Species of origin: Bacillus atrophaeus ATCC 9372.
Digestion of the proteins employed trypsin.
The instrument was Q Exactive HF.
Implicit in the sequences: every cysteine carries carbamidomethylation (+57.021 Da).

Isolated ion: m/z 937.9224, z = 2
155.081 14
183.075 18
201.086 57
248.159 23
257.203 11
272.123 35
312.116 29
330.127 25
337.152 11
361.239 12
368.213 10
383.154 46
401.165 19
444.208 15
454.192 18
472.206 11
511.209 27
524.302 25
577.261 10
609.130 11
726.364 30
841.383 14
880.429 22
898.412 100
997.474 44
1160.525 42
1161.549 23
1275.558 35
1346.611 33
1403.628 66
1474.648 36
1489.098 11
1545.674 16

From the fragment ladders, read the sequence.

Precursor m/z 937.9224, charge 2+, neutral mass 1873.830 Da.

From a start of water plus a proton (19.018), the y ions read from the C-terminal end:
y2 248.159: +229.141 = a gap that may be K + T (this step gives no order)
y3 361.239: +113.080 = L/I
y4 524.302: +163.063 = Y
y6 726.364: +202.062 = a gap that may be A + M, or D + S (this step gives no order)
y7 841.383: +115.019 = D
y8 898.412: +57.029 = G
y9 997.474: +99.062 = V
y10 1160.525: +163.051 = Y
y11 1275.558: +115.033 = D
y12 1346.611: +71.053 = A
y13 1403.628: +57.017 = G
y14 1474.648: +71.020 = A
y15 1545.674: +71.026 = A
Going from the last y ion to the whole peptide (MH+): 329.16 = a stretch that the mass alone does not identify

b ladder, read from the N-terminal end, beginning with a proton (1.007):
b2 201.086: +200.079 = a gap that may be A + E (this step gives no order)
b3 330.127: +129.041 = E
b4 401.165: +71.038 = A
b5 472.206: +71.041 = A

These steps get as far as [gap 200.079]EAAGADYVGD[gap 202.062]YL[gap 229.141], leaving the gaps open. L = Leu or Ile.

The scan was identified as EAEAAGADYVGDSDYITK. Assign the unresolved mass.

Gap 200.079 -> EA (200.080)
Gap 202.062 -> SD (202.059)
Gap 229.141 -> TK (229.143)
Its calculated mass is 1873.822 Da, and the precursor gives 1873.830.

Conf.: 99%
Fragment ions: 183.075 [b2-H2O]; 201.086 [b2]; 248.159 [y2]; 272.123 [internal-AEA]; 312.116 [b3-H2O]; 330.127 [b3]; 361.239 [y3]; 383.154 [b4-H2O]; 401.165 [b4]; 444.208 [a5]; 454.192 [b5-H2O]; 472.206 [b5]; 511.209 [b6-H2O]; 524.302 [y4]; 726.364 [y6]; 841.383 [y7]; 898.412 [y8]; 997.474 [y9]; 1160.525 [y10]; 1275.558 [y11]; 1346.611 [y12]; 1403.628 [y13]; 1474.648 [y14]; 1545.674 [y15]